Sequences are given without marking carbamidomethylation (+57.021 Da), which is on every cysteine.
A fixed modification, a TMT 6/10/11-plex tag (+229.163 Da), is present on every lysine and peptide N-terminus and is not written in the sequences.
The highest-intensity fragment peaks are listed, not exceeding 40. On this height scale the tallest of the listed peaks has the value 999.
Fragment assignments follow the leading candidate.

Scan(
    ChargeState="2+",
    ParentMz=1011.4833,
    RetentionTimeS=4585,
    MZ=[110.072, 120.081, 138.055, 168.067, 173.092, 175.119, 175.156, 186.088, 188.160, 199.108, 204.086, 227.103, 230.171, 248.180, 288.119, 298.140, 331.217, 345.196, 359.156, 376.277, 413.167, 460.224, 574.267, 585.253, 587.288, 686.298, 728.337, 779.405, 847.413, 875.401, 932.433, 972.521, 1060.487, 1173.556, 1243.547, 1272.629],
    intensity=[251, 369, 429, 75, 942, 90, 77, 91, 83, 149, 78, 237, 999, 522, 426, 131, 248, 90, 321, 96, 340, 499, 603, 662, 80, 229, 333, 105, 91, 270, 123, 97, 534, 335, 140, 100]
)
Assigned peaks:
- F immonium, 120.081
- intact tag, 230.171
- b1, 345.196
- b2, 460.224
- b3, 574.267
- b5, 728.337
- a6, 847.413
- b6, 875.401
- b7, 932.433
- b8, 1060.487
- b9, 1173.556
- b10, 1272.629
Match: DDNPGFGQLVTP(+15.99)EADAM
Est. probability: 55%
Other contenders: DDNPGFGQLVTPEADAM(+15.99) [35%]
Protein: Albumin (ALB, P49064)
Protein positions: 131-147

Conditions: Species of origin: Felis catus. Conditions of this sample: material: serum. Protein digestion was performed with trypsin. Instrument: Q Exactive.